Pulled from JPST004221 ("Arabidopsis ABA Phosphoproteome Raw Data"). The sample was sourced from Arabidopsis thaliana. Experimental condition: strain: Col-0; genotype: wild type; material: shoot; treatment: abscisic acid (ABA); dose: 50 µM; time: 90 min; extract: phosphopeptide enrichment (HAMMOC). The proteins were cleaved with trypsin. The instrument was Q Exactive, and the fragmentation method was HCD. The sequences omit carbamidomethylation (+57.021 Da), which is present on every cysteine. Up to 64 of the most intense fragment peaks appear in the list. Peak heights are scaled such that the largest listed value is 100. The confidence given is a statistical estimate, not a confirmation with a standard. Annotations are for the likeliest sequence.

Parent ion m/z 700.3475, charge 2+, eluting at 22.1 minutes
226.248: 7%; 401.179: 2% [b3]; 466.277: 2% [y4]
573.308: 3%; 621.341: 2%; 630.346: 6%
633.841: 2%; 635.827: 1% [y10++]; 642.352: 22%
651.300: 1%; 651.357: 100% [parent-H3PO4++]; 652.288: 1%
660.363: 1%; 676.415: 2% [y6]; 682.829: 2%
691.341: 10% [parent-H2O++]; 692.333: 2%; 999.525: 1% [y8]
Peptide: ERDRS[Phospho]PLPPPR
Estimated probability: 90%
Mods: phosphorylation on S5 | Chemical formula: C56H95N20O20P | Calculated monoisotopic mass: 1398.6769 Da | Error: +2.5 ppm | Explained intensity: 70% | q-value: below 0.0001 | Neutral mass: 1398.680 Da | Residues whose order the peaks leave open: R2-D3, R4-S5, P6-L7, P8-R11